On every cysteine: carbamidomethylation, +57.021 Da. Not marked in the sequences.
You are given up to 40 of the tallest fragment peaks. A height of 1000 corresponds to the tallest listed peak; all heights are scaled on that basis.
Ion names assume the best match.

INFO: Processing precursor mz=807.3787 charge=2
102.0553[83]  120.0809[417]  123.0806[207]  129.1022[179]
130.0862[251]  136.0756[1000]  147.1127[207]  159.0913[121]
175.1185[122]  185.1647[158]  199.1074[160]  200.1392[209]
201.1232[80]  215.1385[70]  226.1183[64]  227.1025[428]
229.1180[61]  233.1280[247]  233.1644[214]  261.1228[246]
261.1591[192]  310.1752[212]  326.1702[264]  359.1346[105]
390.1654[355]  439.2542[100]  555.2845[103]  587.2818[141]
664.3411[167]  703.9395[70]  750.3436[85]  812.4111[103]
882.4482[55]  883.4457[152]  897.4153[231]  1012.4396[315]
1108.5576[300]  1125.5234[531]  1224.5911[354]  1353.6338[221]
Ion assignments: 147.1127 y1; 310.1752 y2; 587.2818 y4; 750.3436 y5; 897.4153 y6; 1012.4396 y7; 1125.5234 y8; 1224.5911 y9; 1353.6338 y10; 261.1228 b2; 390.1654 b3; 129.1022 y1-H2O; 130.0862 y1-NH3; 233.1280 a2; 199.1074 internal PE-CO; 201.1232 internal EV-CO; 227.1025 internal PE; 229.1180 internal EV; 326.1702 internal PEV; 439.2542 internal PEVL; 102.0553 Imm-E; 120.0809 Imm-F; 136.0756 Imm-Y
Putative IDs:
- YPEVLDFYNYYK, 99%
Mods: none
Calculated mass: 1612.7450 Da
Precursor error: -1.3 ppm
Matched intensity: 72%
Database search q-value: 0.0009
Order taken from the database: Y1-P2, N9-Y10

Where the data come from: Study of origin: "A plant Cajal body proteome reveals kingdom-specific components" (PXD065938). Biological source: Nicotiana benthamiana. Recorded for this sample: material: leaf; extract: streptavidin-enriched biotinylated proteins; treatment: biotin labelling; method: Q Exactive HF, top7; pooled peak list. Digestion: trypsin. The peak lists were processed by MaxQuant, which moves fragments of known charge to their 1+ m/z.